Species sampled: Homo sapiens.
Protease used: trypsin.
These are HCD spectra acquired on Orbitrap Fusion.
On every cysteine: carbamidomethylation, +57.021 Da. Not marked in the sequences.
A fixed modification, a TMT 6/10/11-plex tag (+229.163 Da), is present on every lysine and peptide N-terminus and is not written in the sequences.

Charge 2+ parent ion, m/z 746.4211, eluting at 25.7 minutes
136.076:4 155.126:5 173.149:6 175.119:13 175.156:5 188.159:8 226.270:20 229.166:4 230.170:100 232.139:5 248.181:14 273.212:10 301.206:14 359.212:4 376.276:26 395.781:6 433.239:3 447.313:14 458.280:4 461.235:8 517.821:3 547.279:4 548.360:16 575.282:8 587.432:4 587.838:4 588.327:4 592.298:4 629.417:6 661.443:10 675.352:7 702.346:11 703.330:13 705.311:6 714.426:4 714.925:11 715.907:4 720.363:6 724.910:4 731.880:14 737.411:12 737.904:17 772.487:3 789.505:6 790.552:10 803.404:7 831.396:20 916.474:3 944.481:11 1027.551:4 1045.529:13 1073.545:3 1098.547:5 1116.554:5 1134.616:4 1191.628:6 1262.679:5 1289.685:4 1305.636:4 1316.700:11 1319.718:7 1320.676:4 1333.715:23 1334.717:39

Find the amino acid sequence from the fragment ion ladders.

The 2+ precursor at m/z 746.4211 corresponds to a neutral mass of 1490.828 Da.

From a start of water plus a proton (19.018), the y ions read from the C-terminal end:
y1 376.276: +357.258 = K(+229.16)
y2 447.313: +71.037 = A
y3 548.360: +101.047 = T
y4 661.443: +113.083 = L/I
y5 789.505: +128.062 = Q
y ion 1191.628: +402.123 = residues left unassigned
Gap from the last y ion to MH+: 300.21 = A with the terminal +229.16

Beginning at a proton (1.007), read the b ions from the N-terminus:
b1 301.206: +300.199 = A with the terminal +229.16
b2 461.235: +160.029 = C(+57.02)
b3 575.282: +114.047 = N
b4 703.330: +128.048 = Q
b5 831.396: +128.066 = Q
b6 944.481: +113.085 = L/I
b7 1045.529: +101.048 = T
b8 1116.554: +71.025 = A
Step from the final b ion to the whole peptide (MH+ - H2O): 357.27 = K(+229.16)

ACNQQLTAK is the matched peptide, and its calculated mass is 1490.828 Da. Telling L from I takes more than these masses.

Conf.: 99%
Annotation: 230.170 (whole tag) | 273.212 (a1) | 301.206 (b1) | 376.276 (y1) | 433.239 (a2) | 447.313 (y2) | 461.235 (b2) | 547.279 (a3) | 548.360 (y3) | 575.282 (b3) | 661.443 (y4) | 703.330 (b4) | 737.411 (prec-18^2) | 737.904 (prec-17^2) | 772.487 (y5-17) | 789.505 (y5) | 803.404 (a5) | 831.396 (b5) | 944.481 (b6) | 1045.529 (b7) | 1098.547 (b8-18) | 1116.554 (b8) | 1191.628 (y8)